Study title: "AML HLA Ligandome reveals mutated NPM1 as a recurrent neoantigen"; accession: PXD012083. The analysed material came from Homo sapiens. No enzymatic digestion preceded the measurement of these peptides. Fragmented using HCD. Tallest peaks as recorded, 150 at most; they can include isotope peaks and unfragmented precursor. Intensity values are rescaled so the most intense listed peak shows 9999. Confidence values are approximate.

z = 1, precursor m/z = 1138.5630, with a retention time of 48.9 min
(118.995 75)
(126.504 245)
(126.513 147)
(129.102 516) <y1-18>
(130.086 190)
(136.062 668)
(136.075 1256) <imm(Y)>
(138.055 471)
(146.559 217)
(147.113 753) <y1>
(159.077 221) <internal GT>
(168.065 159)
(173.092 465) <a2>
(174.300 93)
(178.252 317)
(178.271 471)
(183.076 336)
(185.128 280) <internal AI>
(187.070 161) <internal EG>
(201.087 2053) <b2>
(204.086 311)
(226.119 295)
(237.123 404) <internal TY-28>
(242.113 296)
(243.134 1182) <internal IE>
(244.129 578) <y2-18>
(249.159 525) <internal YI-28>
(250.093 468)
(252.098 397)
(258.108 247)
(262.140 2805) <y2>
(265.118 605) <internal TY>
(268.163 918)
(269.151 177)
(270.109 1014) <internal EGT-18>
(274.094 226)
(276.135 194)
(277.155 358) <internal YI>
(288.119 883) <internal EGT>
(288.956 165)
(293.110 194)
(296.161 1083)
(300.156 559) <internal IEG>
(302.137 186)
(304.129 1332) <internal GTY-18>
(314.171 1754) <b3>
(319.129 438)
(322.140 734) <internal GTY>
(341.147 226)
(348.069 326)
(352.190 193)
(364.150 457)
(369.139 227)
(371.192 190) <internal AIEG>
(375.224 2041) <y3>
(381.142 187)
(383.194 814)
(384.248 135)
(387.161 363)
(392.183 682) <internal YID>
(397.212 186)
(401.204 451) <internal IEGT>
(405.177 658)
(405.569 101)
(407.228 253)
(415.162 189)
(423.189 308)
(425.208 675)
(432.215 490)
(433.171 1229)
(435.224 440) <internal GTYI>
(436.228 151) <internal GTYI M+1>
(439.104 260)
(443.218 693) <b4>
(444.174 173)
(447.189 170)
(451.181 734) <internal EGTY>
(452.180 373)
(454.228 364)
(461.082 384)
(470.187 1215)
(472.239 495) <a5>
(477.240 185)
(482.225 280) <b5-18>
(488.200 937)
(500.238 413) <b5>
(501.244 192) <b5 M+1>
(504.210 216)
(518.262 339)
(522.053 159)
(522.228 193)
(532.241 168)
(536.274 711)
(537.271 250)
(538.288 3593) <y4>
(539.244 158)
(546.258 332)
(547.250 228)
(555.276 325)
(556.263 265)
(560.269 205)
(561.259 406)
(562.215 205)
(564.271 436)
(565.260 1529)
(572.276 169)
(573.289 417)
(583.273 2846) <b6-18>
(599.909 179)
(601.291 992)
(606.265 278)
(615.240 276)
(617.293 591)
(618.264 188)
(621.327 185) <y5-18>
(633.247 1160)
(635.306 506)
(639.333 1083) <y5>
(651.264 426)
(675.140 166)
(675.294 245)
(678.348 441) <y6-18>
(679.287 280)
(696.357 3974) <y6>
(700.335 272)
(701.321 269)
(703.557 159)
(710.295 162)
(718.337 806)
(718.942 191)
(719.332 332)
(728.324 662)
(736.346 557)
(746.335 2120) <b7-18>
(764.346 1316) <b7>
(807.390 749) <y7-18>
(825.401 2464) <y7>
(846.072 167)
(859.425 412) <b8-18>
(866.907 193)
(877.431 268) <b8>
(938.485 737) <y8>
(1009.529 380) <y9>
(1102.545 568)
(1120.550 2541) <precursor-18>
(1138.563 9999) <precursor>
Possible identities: {"EAIEGTYIDK": "high, 99%"}
Molecular formula: C50H79N11O19 | Monoisotopic mass: 1137.5554 Da | Error: +0.3 ppm | Matched intensity: 62% | Bonds covered: 9 of 9 | Source protein: Small ribosomal subunit protein uS17 (RPS11, P62280) | Protein's organism: Homo sapiens | Observed mass: 1137.556 Da | Order not fixed by the main ion series: none